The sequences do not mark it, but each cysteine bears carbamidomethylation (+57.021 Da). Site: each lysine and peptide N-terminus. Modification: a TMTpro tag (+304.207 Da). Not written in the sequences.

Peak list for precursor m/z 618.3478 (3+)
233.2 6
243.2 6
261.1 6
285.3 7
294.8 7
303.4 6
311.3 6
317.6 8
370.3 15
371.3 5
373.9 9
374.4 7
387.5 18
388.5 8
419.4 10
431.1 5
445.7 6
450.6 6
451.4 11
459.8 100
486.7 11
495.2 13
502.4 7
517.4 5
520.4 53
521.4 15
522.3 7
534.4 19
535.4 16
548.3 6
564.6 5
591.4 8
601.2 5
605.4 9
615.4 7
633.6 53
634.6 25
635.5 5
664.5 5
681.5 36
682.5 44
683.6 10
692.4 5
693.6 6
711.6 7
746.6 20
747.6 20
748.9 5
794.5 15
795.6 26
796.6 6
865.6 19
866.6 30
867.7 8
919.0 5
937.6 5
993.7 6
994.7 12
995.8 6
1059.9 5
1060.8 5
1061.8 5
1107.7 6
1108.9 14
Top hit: NTLLNGAAIFFPDR, almost certain
Elemental formula: C79[13C]7H134N20[15N]2O23
Theoretical neutral mass: 1852.0168 Da
Precursor mass error: +2.6 ppm
Intensity explained: 43%
Protein match: Zinc finger ZZ-type and EF-hand domain-containing protein 1 (Zzef1, Q5SSH7)
Measured neutral mass: 1852.022 Da
Residues the ladder does not order: G6-A7, P12-R14
Peak labels:
| m/z | ion |
|---|---|
| 317.6 | b(3)++ |
| 370.3 | y(3)-NH3+ |
| 373.9 | b(4)++ |
| 387.5 | y(3)+ |
| 419.4 | b(1)+ |
| 495.2 | b(7)++ |
| 502.4 | b(2)-H2O+ |
| 517.4 | y(4)-NH3+ |
| 520.4 | b(2)+ |
| 521.4 | b(2)+ M+1 |
| 534.4 | y(4)+ |
| 615.4 | b(3)-H2O+ |
| 633.6 | b(3)+ |
| 634.6 | b(3)+ M+1 |
| 664.5 | y(5)-NH3+ |
| 681.5 | y(5)+ |
| 746.6 | b(4)+ |
| 794.5 | y(6)+ |
| 865.6 | y(7)+ |
| 993.7 | y(9)+ |
| 1059.9 | b(8)+ |
| 1107.7 | y(10)+ |

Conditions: Organism of origin: Mus musculus. Cryopulverized cerebellum lysed by sonication, DTT/CAA, SP3 cleanup and on-bead Trypsin/LysC digestion; TMTpro labeling and high pH reverse phase fractionation; EASY-nLC 1200, 50 cm EASY-Spray column, Orbitrap Eclipse with MS2, SPS-MS3 or RTS-MS3 acquisition. The sample: material: cerebellum; tmt mix: wild type and Fmr1 knockout. Cleaved with trypsin. Spectra were recorded on Orbitrap Eclipse using HCD fragmentation. Fragment m/z values are accurate only to about 0.5.